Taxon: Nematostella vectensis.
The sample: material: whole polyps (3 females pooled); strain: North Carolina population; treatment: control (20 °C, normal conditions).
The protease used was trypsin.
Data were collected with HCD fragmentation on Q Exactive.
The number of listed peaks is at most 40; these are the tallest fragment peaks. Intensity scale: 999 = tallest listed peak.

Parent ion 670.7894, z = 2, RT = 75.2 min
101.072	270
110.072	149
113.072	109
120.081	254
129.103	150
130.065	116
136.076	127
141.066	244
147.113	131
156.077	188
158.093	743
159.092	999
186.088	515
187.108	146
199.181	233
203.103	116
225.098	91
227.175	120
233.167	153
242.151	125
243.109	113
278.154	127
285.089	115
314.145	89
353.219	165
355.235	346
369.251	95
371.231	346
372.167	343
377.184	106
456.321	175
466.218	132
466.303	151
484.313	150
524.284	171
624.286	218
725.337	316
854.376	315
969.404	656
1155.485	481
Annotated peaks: y1 +K at 147.113; y2 +M at 278.154; y4 +GM at 466.218; y6 +GT at 624.286; y7 +T at 725.337; y8 +E at 854.376; y9 +D at 969.404; y10 +W at 1155.485; b2 +NA at 186.088; b3 +W at 372.167; y1-H2O at 129.103; a2 at 158.093; W immonium at 159.092
Ranked matches:
#1 NAWDETGTGMMK [0.99]
Calculated monoisotopic mass: 1339.5537 Da
Error: +7.9 ppm
Share of listed intensity explained: 53%
Protein: EF-hand domain-containing protein (NEMVEDRAFT_v1g209417, A7SAV1)
Location: 105-116
Protein's organism: Nematostella vectensis
Termini: one end was not made by the enzyme
Residues whose order the peaks leave open: N1-A2, G7-T8, G9-M10